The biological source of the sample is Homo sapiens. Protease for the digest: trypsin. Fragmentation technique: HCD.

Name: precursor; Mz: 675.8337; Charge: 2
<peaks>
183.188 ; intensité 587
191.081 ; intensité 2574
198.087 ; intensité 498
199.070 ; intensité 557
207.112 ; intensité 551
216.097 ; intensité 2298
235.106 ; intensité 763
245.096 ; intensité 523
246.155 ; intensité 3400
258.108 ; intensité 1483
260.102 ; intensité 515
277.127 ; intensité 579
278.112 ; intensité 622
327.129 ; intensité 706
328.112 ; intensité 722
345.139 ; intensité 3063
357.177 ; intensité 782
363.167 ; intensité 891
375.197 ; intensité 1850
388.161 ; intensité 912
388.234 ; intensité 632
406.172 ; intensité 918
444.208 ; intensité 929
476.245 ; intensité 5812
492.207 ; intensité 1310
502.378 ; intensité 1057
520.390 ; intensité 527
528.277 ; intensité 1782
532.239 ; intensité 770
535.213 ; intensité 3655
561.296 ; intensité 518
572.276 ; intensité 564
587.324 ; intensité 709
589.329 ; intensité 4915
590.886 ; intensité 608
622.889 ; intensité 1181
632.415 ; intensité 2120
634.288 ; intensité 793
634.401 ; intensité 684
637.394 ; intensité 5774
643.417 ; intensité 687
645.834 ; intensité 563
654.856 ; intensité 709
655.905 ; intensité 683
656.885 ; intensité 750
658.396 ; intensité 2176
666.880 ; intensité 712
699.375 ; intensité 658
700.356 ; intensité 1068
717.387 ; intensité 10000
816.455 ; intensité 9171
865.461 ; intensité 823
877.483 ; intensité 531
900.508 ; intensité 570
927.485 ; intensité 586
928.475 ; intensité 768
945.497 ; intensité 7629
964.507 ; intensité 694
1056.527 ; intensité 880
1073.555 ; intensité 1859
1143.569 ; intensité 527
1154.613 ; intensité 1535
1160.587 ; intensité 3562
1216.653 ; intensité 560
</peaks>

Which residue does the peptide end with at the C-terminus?
R = arginine.

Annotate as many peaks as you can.
246.155: y2, 375.197: y3, 476.245: y4, 589.329: y5, 717.387: y6, 816.455: y7, 945.497: y8, 1073.555: y9, 1160.587: y10, 191.081: b1, 278.112: b2, 406.172: b3, 535.213: b4, 699.375: y6-H2O, 700.356: y6-NH3, 927.485: y8-H2O, 928.475: y8-NH3, 1056.527: y9-NH3, 528.277: y9-H2O^2+, 1143.569: y10-NH3, 260.102: b2-H2O, 388.161: b3-H2O, 198.087: internal-SQ-H2O, 216.097: internal-SQ, 258.108: internal-QE, 327.129: internal-SQE-H2O, 345.139: internal-SQE, 357.177: internal-QEV, 444.208: internal-SQEV

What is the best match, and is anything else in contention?
[Carbamyl]-FSQEVQITEAR [99%]

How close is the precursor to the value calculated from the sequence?
The calculated value is m/z 675.8360, and the resulting error is -3.5 ppm.

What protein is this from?
Ribonucleoside-diphosphate reductase subunit M2 (RRM2, P31350), residues 149 to 159.

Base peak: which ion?
m/z 717.387 corresponds to y6, i.e. the last 6 residues (QITEAR), charge 1+.